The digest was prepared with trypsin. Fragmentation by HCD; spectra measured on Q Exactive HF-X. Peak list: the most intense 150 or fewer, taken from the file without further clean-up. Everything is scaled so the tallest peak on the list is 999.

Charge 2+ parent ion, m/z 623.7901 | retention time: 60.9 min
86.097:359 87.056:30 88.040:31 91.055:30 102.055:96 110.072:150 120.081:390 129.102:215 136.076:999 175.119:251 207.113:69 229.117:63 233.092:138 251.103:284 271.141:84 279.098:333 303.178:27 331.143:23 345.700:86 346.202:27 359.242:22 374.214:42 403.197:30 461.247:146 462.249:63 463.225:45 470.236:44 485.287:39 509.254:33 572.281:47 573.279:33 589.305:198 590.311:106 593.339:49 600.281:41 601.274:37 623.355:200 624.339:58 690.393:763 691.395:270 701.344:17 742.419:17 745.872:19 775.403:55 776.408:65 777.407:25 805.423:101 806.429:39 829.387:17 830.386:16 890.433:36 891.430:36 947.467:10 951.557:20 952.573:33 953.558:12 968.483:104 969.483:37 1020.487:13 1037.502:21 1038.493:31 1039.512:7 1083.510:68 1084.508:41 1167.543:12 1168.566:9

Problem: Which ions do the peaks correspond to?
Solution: [(175.119, "y1 +R"), (359.242, "y3 +AI"), (593.339, "y5 +SF"), (690.393, "y6 +P"), (345.700, "y6²⁺"), (805.423, "y7 +D"), (968.483, "y8 +Y"), (1083.510, "y9 +D"), (279.098, "b2 +YD"), (251.103, "a2"), (403.197, "internal PSFA"), (86.097, "immonium L/I"), (88.040, "immonium D"), (120.081, "immonium F"), (136.076, "immonium Y"), (346.202, "y6²⁺ 13C"), (691.395, "y6 13C"), (806.429, "y7 13C"), (969.483, "y8 13C"), (1084.508, "y9 13C")]

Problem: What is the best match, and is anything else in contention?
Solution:
1) YDYDPSFAIR | very strong
Another precursor seems to contribute: NGVQAMVEFDSVQSAQR (3+, m/z 622.63): b3 271.141, y2 303.178, y3 374.214, y4 461.247, b5 470.236, y5 589.305, b6 601.274, y7 775.403, b8 829.387, y8 890.433, y9 1037.502